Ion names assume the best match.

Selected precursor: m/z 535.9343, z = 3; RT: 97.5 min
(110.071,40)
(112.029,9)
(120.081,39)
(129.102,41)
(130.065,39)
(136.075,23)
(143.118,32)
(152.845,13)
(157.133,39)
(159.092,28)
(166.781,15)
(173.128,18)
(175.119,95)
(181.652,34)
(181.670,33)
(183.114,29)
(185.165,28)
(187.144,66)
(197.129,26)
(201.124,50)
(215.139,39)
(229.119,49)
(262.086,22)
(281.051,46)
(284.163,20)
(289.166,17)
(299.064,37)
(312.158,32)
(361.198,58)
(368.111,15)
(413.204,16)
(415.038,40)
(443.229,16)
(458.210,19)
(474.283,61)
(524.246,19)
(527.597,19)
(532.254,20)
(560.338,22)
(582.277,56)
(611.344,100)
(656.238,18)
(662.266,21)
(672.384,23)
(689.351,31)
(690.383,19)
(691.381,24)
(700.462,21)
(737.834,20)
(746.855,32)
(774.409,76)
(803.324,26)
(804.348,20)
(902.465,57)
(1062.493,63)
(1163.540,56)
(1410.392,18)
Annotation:
175.119  y1 +R
361.198  y2 +W
474.283  y3 +L
611.344  y4 +H
774.409  y5 +Y
902.465  y6 +Q
1062.493  y7 +C[Carbamidomethyl]
1163.540  y8 +T
582.277  y8²⁺
689.351  y10²⁺ +TL
746.855  y11²⁺ +D
229.119  b2 +ID
443.229  y6-NH3²⁺
312.158  b3-H2O
201.124  a2
187.144  int TL-CO
197.129  int TL-H2O
215.139  int TL
262.086  int TC[Carbamidomethyl]
110.071  imm. H
136.075  imm. Y
159.092  imm. W
Likeliest peptide: IDTLTC[Carbamidomethyl]QYHLWR (0.99)
Calculated monoisotopic mass: 1604.7769 Da
Explained intensity: 55%
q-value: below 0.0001
Protein: Possible dioxygenase (Rv3161c, O53311)
Location: 110-121
Order not fixed by the main ion series: T3-L4

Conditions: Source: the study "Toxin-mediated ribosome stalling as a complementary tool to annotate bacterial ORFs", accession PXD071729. The sample was prepared from Mycobacterium tuberculosis H37Rv. Digestion protease: trypsin. Data were collected on Orbitrap Eclipse.